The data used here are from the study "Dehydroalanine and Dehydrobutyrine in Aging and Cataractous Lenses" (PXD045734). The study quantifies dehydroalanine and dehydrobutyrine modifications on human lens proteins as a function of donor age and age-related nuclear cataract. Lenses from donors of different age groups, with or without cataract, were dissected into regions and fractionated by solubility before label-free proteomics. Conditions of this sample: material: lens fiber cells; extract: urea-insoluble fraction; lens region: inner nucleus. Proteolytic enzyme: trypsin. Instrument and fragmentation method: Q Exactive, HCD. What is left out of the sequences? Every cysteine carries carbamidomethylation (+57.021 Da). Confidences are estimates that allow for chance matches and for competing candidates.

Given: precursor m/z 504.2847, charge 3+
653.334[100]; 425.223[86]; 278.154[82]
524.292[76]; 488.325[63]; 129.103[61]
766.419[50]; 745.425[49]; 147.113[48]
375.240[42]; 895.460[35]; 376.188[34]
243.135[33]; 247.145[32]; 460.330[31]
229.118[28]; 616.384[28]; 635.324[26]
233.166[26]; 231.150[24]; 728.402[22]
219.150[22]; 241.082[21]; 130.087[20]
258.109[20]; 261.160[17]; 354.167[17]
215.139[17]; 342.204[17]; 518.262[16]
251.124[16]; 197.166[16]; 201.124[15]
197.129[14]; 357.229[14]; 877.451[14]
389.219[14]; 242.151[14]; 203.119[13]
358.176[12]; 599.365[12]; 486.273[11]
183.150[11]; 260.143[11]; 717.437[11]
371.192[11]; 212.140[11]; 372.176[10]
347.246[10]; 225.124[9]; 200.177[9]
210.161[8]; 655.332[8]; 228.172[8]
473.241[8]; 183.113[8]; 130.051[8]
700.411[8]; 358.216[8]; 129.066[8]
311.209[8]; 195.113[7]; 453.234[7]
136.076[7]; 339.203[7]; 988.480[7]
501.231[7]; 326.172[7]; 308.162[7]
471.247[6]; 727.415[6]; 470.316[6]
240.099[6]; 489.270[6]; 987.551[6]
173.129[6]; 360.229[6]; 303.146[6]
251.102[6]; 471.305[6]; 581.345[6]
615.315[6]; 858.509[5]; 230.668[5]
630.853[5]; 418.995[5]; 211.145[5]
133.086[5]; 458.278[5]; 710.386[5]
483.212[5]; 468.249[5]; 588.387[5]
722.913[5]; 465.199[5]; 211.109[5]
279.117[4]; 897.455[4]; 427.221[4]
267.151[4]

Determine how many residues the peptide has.
12 residues in total.

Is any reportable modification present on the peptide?
Yes, specifically deamidation on Q6.

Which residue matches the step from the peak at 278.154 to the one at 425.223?
Subtraction gives 147.069, which matches the residue mass of phenylalanine (F) (147.068).

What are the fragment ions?
653.334 y5 | 425.223 y3 | 278.154 y2 | 524.292 y4 | 488.325 b4 | 129.103 y1-H2O | 766.419 y6 | 745.425 b6 | 147.113 y1 | 375.240 b3 | 895.460 y7 | 376.188 internal EVF | 243.135 internal Q(deam)L | 247.145 internal VF | 460.330 a4 | 229.118 internal EV | 616.384 b5 | 635.324 y5-H2O | 233.166 internal FL-CO | 728.402 b6-NH3 | 219.150 internal VF-CO | 130.087 y1-NH3 | 258.109 internal QQ(deam) | 261.160 internal FL | 354.167 internal Q(deam)LE-H2O | 215.139 internal Q(deam)L-CO | 342.204 internal LEV | 518.262 internal FLQQ(deam) | 251.124 internal FM-CO | 201.124 internal EV-CO | 357.229 b3-H2O | 877.451 y7-H2O | 389.219 internal FLQ | 242.151 internal LQ | 358.176 internal EVF-H2O | 260.143 y2-H2O | 717.437 a6 | 371.192 internal LQQ(deam) | 372.176 internal Q(deam)LE | 347.246 a3 | 200.177 a2 | 210.161 b2-H2O | 228.172 b2 | 358.216 b3-NH3 | 471.247 internal Q(deam)LEV | 727.415 b6-H2O | 470.316 b4-H2O | 489.270 internal LEVF | 987.551 b8 | 360.229 internal VFL | 858.509 b7 | 211.145 b2-NH3 | 588.387 a5 | 211.109 internal EV-H2O | 279.117 internal FM

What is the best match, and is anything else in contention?
KVFLQQ(deam)LEVFMK (prob. 0.99)

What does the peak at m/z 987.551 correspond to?
m/z 987.551 is labelled b8, which refers to the first 8 residues (KVFLQQLE), charge 1+.